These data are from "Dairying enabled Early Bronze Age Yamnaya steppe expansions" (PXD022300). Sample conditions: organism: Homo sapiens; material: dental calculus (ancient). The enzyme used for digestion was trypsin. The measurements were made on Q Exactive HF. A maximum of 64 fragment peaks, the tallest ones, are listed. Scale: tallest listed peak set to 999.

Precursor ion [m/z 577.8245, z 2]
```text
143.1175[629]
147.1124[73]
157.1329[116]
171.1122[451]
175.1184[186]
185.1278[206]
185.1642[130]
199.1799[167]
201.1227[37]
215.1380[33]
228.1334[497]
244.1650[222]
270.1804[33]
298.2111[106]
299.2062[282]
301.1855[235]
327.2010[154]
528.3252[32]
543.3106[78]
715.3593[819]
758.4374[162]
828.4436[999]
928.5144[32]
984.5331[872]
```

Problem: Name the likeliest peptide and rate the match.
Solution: AVGVLGDLQ(deam)GPK
How sure: near certain

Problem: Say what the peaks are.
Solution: 143.1175 a2 | 147.1124 y1 | 171.1122 b2 | 228.1334 b3 | 244.1650 y2 | 270.1804 GVL internal | 299.2062 a4 | 301.1855 y3 | 327.2010 b4 | 543.3106 y5 | 715.3593 y7 | 828.4436 y8 | 984.5331 y10